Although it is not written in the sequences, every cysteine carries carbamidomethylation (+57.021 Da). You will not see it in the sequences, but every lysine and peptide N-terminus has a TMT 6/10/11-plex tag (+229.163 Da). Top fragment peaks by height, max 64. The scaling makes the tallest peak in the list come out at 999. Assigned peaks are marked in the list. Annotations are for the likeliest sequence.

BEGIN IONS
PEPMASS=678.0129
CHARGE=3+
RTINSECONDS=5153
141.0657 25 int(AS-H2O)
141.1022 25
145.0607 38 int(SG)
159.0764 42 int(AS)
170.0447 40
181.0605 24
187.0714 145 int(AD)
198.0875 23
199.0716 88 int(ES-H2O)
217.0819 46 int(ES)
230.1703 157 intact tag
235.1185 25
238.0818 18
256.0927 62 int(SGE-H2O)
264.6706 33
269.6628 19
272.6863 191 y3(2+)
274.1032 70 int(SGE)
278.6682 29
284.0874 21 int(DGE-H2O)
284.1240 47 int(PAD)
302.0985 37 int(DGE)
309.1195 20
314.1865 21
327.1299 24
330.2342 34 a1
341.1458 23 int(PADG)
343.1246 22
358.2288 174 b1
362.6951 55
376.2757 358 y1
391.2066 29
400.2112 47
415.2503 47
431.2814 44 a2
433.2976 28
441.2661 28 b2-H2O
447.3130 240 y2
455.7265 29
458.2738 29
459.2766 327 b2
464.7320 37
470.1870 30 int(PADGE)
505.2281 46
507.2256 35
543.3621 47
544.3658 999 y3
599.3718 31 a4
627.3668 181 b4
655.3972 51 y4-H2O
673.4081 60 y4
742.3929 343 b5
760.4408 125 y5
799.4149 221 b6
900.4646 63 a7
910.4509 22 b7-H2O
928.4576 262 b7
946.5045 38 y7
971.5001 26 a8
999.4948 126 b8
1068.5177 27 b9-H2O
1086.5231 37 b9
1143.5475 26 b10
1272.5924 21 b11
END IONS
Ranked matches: {"QTPADGEASGESEPAK": "99%"}
Theoretical neutral mass: 2031.0162 Da | Error: +0.3 ppm | Intensity explained: 87% | From protein: Solute carrier family 12 member 2 (SLC12A2, P55011) | Residues: 115-130 | Protein's organism: Homo sapiens | Precursor neutral mass: 2031.017 Da | Residues the ladder does not order: P3-A4

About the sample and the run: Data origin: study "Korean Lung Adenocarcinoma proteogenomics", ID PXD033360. The sample was taken from Homo sapiens. The sample: material: lung tissue; clinical group: never-smoker lung adenocarcinoma without EGFR or ALK alteration; extract: tryptic peptides, high-pH reversed-phase fraction, global proteome; fraction: 5. The enzyme used for digestion was trypsin. MS2 spectra: HCD, acquired on Q Exactive.